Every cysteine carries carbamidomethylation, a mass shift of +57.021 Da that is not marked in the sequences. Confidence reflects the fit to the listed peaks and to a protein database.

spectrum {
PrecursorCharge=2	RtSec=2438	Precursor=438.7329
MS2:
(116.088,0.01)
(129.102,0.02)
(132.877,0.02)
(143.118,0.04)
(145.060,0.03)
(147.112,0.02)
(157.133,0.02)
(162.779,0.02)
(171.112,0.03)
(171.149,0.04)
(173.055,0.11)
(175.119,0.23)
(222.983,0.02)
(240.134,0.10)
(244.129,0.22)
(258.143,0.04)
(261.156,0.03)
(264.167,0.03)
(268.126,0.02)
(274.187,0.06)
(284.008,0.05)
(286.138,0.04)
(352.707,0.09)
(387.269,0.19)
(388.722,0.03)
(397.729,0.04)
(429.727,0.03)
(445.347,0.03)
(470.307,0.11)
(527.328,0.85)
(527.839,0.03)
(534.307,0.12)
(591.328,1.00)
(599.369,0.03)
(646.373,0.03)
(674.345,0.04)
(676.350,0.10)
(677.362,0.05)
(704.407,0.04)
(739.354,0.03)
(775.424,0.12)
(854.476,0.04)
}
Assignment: DGLGM[+15.9949]IVR
Assignment confidence: 99%
Mods: oxidation on M5
Formula: C36H65N11O12S
Calculated mass: 875.4535 Da
Precursor error: -2.6 ppm
Share of listed intensity explained: 72%
Protein: Multiple PDZ domain protein (MPDZ, O75970)
Residues: 1027-1034
Fragment assignments: 143.118: int GL-CO | 145.060: a2 | 171.112: int GL | 173.055: b2 | 175.119: y1 | 258.143: a3 | 268.126: b3-H2O | 274.187: y2 | 286.138: b3 | 352.707: y6++ | 387.269: y3 | 429.727: precursor-H2O++ | 470.307: y4-CH4SO | 527.328: y5-CH4SO | 534.307: y4 | 591.328: y5 | 704.407: y6

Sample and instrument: Species of origin: Homo sapiens. The proteins underwent trypsin digestion. Fragment ions were generated by HCD.